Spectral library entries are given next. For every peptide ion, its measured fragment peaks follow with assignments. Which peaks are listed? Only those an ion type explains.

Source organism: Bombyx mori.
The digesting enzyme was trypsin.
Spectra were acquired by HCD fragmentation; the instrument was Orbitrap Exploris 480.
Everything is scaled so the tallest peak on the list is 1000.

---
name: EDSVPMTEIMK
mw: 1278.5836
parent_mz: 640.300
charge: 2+
ions:
  147.113: 64  # y1
  159.113: 66  # int SV-CO
  187.108: 16  # int SV
  201.106: 50  # int PM-CO
  203.066: 15  # int DS
  217.082: 65  # a2
  227.067: 168  # b2-H2O
  229.100: 72  # int PM
  231.099: 36  # int TE
  233.097: 11  # int MT
  245.077: 196  # b2
  278.155: 66  # y2
  312.139: 25  # int PMT-H2O
  314.099: 418  # b3-H2O
  330.151: 57  # int PMT
  332.110: 230  # b3
  344.181: 50  # int TEI
  362.139: 21  # int MTE
  391.238: 73  # y3
  413.172: 59  # b4-H2O
  416.207: 18  # y7-H2O²⁺
  425.215: 158  # y7²⁺
  459.192: 321  # int PMTE
  475.225: 19  # int MTEI
  502.271: 11  # y4-H2O
  520.280: 50  # y4
  572.278: 224  # int PMTEI
  621.328: 142  # y5
  703.316: 60  # int PMTEIM
  752.370: 95  # y6
  831.417: 28  # y7-H2O
  849.423: 1000  # y7
  948.493: 30  # y8
  1035.522: 42  # y9
Reliability: 0.99

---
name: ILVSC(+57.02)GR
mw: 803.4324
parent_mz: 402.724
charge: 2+
ions:
  86.097: 1000  # imm. L/I
  112.087: 29  # imm. R-NH3
  133.044: 16  # imm. C(cam)
  158.093: 60  # y1-NH3
  175.120: 306  # y1
  187.108: 16  # int VS
  199.181: 331  # a2
  227.176: 134  # b2
  232.141: 20  # y2
  248.071: 18  # int SC(+57.02)
  375.146: 31  # y3-NH3
  392.172: 30  # y3
  462.179: 27  # y4-NH3
  479.205: 275  # y4
  560.263: 29  # y5-H2O
  561.249: 20  # y5-NH3
  578.273: 666  # y5
  691.358: 252  # y6
Reliability: 0.99

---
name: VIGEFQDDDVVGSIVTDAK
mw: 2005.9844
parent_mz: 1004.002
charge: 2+
ions:
  171.114: 82  # int IG
  185.165: 952  # a2
  187.072: 175  # int GE
  213.160: 509  # b2
  218.150: 346  # y2
  270.182: 303  # b3
  276.135: 247  # int FQ
  300.156: 185  # int IGE
  333.179: 197  # y3
  334.140: 234  # int GEF
  371.232: 153  # a4
  391.160: 82  # int FQD
  399.225: 246  # b4
  434.226: 526  # y4
  447.225: 91  # int IGEF
  533.295: 450  # y5
  646.382: 173  # y6
  733.413: 143  # y7
  790.433: 1000  # y8
  796.385: 175  # y15-NH3²⁺
  889.505: 640  # y9
  988.578: 240  # y10
  1019.436: 87  # b9
  1103.600: 220  # y11
  1118.509: 80  # b10
  1218.626: 271  # y12
  1333.651: 594  # y13
  1444.690: 206  # y14-NH3
  1461.710: 240  # y14
  1608.783: 276  # y15
Reliability: 0.99

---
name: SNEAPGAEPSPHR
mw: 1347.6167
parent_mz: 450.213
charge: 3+
ions:
  155.082: 279  # int PG
  158.091: 63  # y1-NH3
  174.086: 66  # a2
  175.119: 456  # y1
  185.056: 245  # b2-NH3
  185.091: 90  # int PS
  202.083: 423  # b2
  226.119: 312  # int APG
  297.159: 169  # y5²⁺
  314.099: 225  # b3-NH3
  331.125: 186  # b3
  355.162: 313  # int EAPG
  392.201: 71  # y3-NH3
  409.232: 263  # y3
  474.240: 287  # y9²⁺
  496.262: 113  # y4
  593.317: 1000  # y5
  722.362: 127  # y6
  793.397: 119  # y7
  850.419: 347  # y8
Reliability: 0.99

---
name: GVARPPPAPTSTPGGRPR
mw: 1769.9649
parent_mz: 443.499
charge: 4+
ions:
  158.093: 102  # y1-NH3
  171.113: 343  # int VA
  175.120: 1000  # y1
  181.097: 85  # int PT-H2O
  199.108: 113  # int PT
  241.148: 519  # b5²⁺
  255.145: 84  # y2-NH3
  272.173: 673  # y2
  289.675: 803  # b6²⁺
  311.674: 80  # y6-NH3²⁺
  320.189: 231  # y6²⁺
  338.202: 222  # b7²⁺
  342.522: 157  # y10³⁺
  384.237: 148  # b4
  414.231: 214  # y8²⁺
  464.753: 379  # y9²⁺
  481.290: 96  # b5
  504.276: 82  # y10-H2O²⁺
  513.280: 695  # y10²⁺
  538.968: 85  # y16³⁺
  548.797: 94  # y11²⁺
  622.345: 115  # y6-NH3
  639.369: 255  # y6
  718.442: 224  # a8
  746.433: 230  # b8
Reliability: 0.99

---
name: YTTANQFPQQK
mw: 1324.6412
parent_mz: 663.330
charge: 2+
ions:
  145.097: 98  # int TA-CO
  147.113: 195  # y1
  173.093: 93  # int TA
  226.118: 121  # int PQ
  237.124: 648  # a2
  243.108: 92  # int NQ
  247.108: 211  # b2-H2O
  257.160: 86  # y2-H2O
  258.144: 117  # y2-NH3
  265.119: 160  # b2
  275.172: 148  # y2
  348.157: 200  # b3-H2O
  354.178: 153  # int PQQ
  385.223: 53  # y3-H2O
  386.209: 65  # y3-NH3
  483.259: 92  # y4-NH3
  500.285: 1000  # y4
  647.360: 247  # y5
  758.389: 75  # y6-NH3
  775.413: 65  # y6
  872.434: 55  # y7-NH3
  889.454: 214  # y7
  960.492: 155  # y8
  1061.545: 186  # y9
  1162.586: 47  # y10
Reliability: 0.99